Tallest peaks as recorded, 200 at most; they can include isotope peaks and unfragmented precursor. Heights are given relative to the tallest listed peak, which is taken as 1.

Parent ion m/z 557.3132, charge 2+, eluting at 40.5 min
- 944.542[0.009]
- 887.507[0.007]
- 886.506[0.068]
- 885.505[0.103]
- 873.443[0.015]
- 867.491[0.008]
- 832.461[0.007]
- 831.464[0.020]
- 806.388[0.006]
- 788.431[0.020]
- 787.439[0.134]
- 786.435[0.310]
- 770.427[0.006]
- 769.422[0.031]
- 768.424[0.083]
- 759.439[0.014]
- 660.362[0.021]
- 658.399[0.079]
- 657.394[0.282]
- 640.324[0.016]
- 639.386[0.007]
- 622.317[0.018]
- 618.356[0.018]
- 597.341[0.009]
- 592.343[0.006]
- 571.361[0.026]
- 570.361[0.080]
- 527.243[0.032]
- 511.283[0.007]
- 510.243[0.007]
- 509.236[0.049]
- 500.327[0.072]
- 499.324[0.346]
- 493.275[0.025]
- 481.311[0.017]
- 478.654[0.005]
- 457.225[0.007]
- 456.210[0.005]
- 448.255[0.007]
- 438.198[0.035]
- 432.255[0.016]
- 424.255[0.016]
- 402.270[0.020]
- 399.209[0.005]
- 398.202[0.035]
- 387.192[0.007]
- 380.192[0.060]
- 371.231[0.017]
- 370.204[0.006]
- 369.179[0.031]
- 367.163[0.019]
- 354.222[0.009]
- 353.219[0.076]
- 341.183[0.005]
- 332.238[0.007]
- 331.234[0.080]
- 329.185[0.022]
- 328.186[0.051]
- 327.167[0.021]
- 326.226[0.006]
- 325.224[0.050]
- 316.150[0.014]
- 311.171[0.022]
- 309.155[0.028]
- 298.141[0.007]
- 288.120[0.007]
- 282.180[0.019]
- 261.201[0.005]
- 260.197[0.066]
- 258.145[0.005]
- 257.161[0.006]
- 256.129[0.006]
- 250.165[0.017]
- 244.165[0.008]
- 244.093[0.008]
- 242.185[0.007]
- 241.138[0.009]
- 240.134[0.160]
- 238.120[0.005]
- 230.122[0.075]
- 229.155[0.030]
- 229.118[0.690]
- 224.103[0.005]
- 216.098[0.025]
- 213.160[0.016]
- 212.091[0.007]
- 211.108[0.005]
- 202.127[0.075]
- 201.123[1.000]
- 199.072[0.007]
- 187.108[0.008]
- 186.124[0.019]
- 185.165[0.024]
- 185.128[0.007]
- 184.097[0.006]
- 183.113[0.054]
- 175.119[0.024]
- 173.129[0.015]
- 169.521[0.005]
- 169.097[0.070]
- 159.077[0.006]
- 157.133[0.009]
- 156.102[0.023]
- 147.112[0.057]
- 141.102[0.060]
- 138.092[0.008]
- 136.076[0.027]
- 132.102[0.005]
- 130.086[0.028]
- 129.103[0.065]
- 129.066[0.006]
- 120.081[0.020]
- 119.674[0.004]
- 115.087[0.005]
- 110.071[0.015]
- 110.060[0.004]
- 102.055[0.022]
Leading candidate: LN(deam)VEEKKPR
Probability: 75%
Next best: none of these (prob. 25%)
Neutral mass: 1112.612 Da
Peaks accounted for:
175.119  y1
657.394  y5
786.435  y6
885.505  y7
229.118  b2
328.186  b3
457.225  b4
639.386  y5-H2O
768.424  y6-H2O
867.491  y7-H2O
211.108  b2-H2O
212.091  b2-NH3
201.123  a2
240.134  int(EK-H2O)
258.145  int(EK)
102.055  Imm-E
202.127  a2 isotope
230.122  b2 isotope
241.138  int(EK-H2O) isotope
658.399  y5 isotope
769.422  y6-H2O isotope
770.427  y6-H2O 2nd isotope
787.439  y6 isotope
886.506  y7 isotope
887.507  y7 2nd isotope

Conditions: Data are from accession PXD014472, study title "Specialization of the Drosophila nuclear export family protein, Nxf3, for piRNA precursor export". The sample comes from Drosophila melanogaster. Recorded for this sample: strain: w1118; material: ovary; genotype: wild type (control); time: 3-5 days old; treatment: Nxf3 immunoprecipitation; extract: anti-Nxf3 immunoprecipitate, on-bead trypsin digest. Proteolysis: trypsin. Acquired on Q Exactive HF with HCD.